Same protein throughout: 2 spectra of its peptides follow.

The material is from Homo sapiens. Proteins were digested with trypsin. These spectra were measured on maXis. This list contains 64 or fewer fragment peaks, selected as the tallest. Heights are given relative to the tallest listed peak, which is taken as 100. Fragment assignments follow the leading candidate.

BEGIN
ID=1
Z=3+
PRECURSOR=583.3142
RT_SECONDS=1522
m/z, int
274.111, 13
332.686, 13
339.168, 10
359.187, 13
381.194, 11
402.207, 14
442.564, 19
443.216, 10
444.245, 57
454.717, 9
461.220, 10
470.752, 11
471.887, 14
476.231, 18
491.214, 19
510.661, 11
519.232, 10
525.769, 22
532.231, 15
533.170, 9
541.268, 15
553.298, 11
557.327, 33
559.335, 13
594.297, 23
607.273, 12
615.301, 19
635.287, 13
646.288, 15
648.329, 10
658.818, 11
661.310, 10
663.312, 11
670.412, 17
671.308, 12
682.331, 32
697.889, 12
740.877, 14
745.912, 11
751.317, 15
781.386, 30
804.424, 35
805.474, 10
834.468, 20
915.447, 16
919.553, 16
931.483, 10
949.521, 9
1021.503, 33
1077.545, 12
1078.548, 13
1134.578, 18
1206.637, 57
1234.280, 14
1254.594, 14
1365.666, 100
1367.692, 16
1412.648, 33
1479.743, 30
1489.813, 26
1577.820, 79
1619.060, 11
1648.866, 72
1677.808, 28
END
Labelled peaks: 444.25: y4 | 557.33: y5 | 670.41: y6 | 915.45: b8 | 931.48: y8-NH3 | 1077.55: y9 | 1078.55: y9 M+1 | 1365.67: y11 | 1577.82: y13 | 1648.87: y14
Best hit: VAVLC[Carbamidomethyl]KEN[Deamidated]YLLPEAK (confidence 0.95)

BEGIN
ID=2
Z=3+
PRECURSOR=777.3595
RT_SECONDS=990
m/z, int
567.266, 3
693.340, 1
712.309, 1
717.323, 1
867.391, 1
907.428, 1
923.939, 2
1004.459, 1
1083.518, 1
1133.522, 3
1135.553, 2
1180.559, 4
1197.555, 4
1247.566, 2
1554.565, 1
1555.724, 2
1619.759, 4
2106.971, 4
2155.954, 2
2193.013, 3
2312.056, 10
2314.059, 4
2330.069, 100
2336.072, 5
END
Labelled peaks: 567.27: y9++ | 693.34: y5 | 712.31: b6 | 717.32: y11++ | 867.39: y14++ | 907.43: y7 | 923.94: y15++ | 1083.52: b9 | 1133.52: y9 | 1197.56: b10 | 1247.57: y10 | 2155.95: b18 | 2193.01: y18 | 2330.07: parent
Best hit: HSVC[Carbamidomethyl]IN[Deamidated]GKWNPEVDC[Carbamidomethyl]TEKR (confidence 0.98)

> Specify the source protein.
Complement factor H-related protein 5 (CFHR5, Q9BXR6).

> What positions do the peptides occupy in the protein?
HSVCINGKWNPEVDCTEKR (367-385), VAVLCKENYLLPEAK (413-427).

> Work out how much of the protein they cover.
34 of 569 residues covered (6%).